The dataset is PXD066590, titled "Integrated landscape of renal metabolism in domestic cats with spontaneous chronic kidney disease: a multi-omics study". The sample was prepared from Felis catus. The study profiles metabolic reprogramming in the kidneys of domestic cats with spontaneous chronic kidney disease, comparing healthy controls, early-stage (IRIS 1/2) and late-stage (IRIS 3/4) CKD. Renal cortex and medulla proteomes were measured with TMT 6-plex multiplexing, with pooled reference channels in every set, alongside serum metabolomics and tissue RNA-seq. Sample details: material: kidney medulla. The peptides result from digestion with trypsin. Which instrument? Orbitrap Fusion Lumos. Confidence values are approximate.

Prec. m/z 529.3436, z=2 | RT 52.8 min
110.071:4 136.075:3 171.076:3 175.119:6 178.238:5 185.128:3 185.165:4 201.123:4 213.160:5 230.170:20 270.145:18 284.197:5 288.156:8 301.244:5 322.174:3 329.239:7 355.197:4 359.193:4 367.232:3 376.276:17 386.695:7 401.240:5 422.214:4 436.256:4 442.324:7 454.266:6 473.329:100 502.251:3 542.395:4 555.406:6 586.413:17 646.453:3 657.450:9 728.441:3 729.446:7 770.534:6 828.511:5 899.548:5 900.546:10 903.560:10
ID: STVLAIPK[+229.1629]
ID confidence: confident, 99%
Mods: a TMT 6/10/11-plex tag on K8; Elemental formula: C46[13C]4H89N10[15N]O13; Calculated monoisotopic mass: 1056.6746 Da; Share of listed intensity explained: 65%; Bond coverage: 5 of 7; From protein: Transglutaminase-like domain-containing protein (F13A1, A0ABI7ZQ87); Location: 625-632; Species: Felis catus
Ion assignments:
171.076	b2-H2O
185.128	internal-LA
185.165	internal-VL-CO
201.123	internal-TV
213.160	internal-VL
230.170	intact tag
270.145	b3-H2O
284.197	internal-VLA
288.156	b3
376.276	y1
401.240	b4
454.266	b5-H2O
473.329	y2
586.413	y3
657.450	y4
770.534	y5